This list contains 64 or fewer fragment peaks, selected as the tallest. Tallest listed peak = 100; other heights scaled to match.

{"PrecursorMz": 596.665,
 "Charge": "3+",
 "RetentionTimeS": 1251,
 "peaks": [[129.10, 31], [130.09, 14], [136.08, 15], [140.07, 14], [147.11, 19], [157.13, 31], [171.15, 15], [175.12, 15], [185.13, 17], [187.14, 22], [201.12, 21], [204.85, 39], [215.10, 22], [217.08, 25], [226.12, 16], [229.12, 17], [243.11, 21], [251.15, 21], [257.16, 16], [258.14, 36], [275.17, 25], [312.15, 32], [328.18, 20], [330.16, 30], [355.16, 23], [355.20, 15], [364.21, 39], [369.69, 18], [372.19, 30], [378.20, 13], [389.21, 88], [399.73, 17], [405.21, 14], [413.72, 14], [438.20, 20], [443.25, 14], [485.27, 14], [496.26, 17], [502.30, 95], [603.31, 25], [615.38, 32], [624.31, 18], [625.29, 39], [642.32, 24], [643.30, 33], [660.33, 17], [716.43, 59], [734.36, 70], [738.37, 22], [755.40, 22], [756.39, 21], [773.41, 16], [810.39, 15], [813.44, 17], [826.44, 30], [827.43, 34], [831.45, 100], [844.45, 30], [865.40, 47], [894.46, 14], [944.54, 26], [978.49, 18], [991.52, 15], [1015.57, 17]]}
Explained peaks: [(147.11, "y1 +K"), (275.17, "y2 +Q"), (389.21, "y3 +N"), (502.30, "y4 +I"), (615.38, "y5 +I"), (716.43, "y6 +T"), (831.45, "y7 +D"), (944.54, "y8 +I"), (1015.57, "y9 +A"), (660.33, "b6"), (773.41, "b7 +I"), (844.45, "b8 +A"), (129.10, "y1-H2O"), (130.09, "y1-NH3"), (257.16, "y2-H2O"), (258.14, "y2-NH3"), (372.19, "y3-NH3"), (485.27, "y4-NH3"), (813.44, "y7-H2O"), (642.32, "b6-H2O"), (643.30, "b6-NH3"), (755.40, "b7-H2O"), (756.39, "b7-NH3"), (378.20, "b7-H2O^2+"), (826.44, "b8-H2O"), (827.43, "b8-NH3"), (413.72, "b8-H2O^2+"), (157.13, "internal IA-CO"), (185.13, "internal IA"), (201.12, "internal SI"), (217.08, "internal DT"), (229.12, "internal ID"), (243.11, "internal NQ"), (312.15, "internal IDT-H2O"), (330.16, "internal IDT"), (443.25, "internal IDTI")]
Peptide call: QTGK[+57.0215]TSIAIDTIINQK 70%

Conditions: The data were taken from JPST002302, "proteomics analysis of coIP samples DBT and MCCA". The sample derives from Mus musculus. Recorded for this sample: genotype: wild type; treatment: anti-DBT antibody pull-down. Cleavage enzyme: trypsin. Note that the data were acquired on Q Exactive with HCD fragmentation.